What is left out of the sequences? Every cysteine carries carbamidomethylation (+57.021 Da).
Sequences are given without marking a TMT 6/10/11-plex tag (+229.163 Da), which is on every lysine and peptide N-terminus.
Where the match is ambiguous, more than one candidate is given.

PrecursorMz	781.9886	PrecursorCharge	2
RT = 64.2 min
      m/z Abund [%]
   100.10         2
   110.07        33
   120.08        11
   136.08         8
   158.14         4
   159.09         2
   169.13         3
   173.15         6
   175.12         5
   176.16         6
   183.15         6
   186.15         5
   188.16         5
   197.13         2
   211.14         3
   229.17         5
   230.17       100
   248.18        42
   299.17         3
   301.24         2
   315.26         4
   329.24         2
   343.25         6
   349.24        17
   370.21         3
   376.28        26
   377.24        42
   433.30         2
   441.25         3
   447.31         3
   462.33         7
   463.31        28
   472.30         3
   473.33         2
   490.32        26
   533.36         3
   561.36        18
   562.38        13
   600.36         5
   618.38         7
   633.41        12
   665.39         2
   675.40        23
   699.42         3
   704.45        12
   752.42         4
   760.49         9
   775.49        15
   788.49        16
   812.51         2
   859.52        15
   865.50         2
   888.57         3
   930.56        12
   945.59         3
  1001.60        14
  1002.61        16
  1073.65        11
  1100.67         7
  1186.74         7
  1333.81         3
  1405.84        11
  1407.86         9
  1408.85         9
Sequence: FLAGGIAAAVSK
Estimated confidence: 0.99
Other candidates: none
Modifications: only the fixed ones | Bonds covered: 11 of 11 | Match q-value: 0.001 | Protein: ADP/ATP translocase 1 (Slc25a4, P48962) | Position in protein: 12-23 | Taxon: Mus musculus | Precursor neutral mass: 1561.963 Da | Order not shown by the fragments: none
Matched peaks:
- tag ion, 230.17
- b1, 377.24
- y2, 463.31
- y1, 376.28
- b2, 490.32
- b5, 675.40
- b3, 561.36
- a1, 349.24
- b6, 788.49
- y9, 1002.61
- y6, 775.49
- b7, 859.52
- b9, 1001.60
- y3, 562.38
- b8, 930.56
- y4, 633.41
- y5, 704.45
- y10, 1073.65
- immonium F, 120.08
- a6, 760.49
- b4, 618.38
- a2, 462.33
- y11, 1186.74
- b10, 1100.67
- y8, 945.59
- a3, 533.36
- int(LAGG), 299.17
- y7, 888.57

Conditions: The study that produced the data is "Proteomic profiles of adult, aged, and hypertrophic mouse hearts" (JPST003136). Material from Mus musculus was analysed. The sample: strain: C57BL/6J; material: heart left ventricle. Peptides were produced with trypsin as the protease. MS2 spectra: HCD, acquired on Q Exactive.